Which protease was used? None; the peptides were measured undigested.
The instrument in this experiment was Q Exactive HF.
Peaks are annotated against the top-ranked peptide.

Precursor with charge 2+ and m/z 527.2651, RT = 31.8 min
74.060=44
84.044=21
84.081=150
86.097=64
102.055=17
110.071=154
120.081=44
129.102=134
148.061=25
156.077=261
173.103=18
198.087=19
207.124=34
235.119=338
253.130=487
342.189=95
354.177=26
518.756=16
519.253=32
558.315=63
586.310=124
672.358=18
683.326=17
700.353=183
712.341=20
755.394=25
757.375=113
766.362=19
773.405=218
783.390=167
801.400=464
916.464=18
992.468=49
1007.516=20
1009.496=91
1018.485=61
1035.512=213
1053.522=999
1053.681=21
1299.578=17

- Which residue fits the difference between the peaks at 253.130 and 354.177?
  Subtraction gives 101.047, which matches the residue mass of threonine (T) (101.048).

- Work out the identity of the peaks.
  [(156.08, "y1+"), (253.13, "y2+"), (354.18, "y3+"), (712.34, "y6+"), (342.19, "b3+"), (586.31, "b5+"), (700.35, "b6+"), (801.40, "b7+"), (235.12, "y2-H2O+"), (683.33, "b6-NH3+"), (783.39, "b7-H2O+"), (558.32, "a5+"), (672.36, "a6+"), (773.41, "a7+"), (518.76, "prec-NH3++"), (1053.52, "prec+"), (74.06, "imm T"), (110.07, "imm H"), (120.08, "imm F")]

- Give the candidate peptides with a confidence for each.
  RANPFNTPH (very strong)